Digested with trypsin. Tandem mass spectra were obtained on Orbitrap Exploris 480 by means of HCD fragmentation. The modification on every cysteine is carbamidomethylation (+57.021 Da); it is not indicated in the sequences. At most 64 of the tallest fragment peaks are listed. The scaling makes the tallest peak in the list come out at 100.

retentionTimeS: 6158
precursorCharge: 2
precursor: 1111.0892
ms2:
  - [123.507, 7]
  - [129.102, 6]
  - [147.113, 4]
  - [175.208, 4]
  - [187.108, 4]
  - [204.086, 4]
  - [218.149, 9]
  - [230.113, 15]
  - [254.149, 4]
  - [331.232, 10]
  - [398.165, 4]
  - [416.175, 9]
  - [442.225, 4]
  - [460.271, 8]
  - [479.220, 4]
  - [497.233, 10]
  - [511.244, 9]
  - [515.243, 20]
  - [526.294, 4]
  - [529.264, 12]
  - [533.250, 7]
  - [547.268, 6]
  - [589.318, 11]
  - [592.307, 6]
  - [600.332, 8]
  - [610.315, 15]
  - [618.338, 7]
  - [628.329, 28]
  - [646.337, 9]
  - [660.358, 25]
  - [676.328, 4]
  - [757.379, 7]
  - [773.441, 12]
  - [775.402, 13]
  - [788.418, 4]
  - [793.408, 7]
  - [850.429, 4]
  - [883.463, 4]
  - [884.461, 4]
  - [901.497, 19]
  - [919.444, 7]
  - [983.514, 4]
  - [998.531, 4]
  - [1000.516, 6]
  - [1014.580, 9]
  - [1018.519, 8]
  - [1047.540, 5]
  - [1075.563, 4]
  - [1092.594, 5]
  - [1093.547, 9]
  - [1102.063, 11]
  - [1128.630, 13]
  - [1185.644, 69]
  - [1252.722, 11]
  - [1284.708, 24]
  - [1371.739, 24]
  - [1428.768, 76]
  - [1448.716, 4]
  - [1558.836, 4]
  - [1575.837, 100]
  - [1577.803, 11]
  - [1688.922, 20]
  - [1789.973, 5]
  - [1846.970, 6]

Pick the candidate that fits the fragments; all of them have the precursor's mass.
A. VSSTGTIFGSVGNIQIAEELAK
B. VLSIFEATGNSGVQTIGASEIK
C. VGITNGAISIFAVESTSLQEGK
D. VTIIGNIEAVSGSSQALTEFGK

Answer A: VSSTGTIFGSVGNIQIAEELAK. The b and y ion matches total 26 for A, 1 for B, 1 for C and 1 for D.

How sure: almost certain
What each peak is: y1-H2O+ 129.102 | y1+ 147.113 | b2+ 187.108 | y2+ 218.149 | y3+ 331.232 | int(QIAE) 442.225 | y4+ 460.271 | b6-H2O+ 515.243 | b6+ 533.250 | y5+ 589.318 | b7-H2O+ 628.329 | b7+ 646.337 | y6+ 660.358 | y7+ 773.441 | b8-H2O+ 775.402 | y15++ 788.418 | b8+ 793.408 | b9+ 850.429 | y8-NH3+ 884.461 | y8+ 901.497 | b10-H2O+ 919.444 | y9+ 1014.580 | b11-H2O+ 1018.519 | b12+ 1093.547 | prec-H2O++ 1102.063 | y10+ 1128.630 | y11+ 1185.644 | y12+ 1284.708 | y13+ 1371.739 | y14+ 1428.768 | b15+ 1448.716 | y15+ 1575.837 | y16+ 1688.922 | y17+ 1789.973 | y18+ 1846.970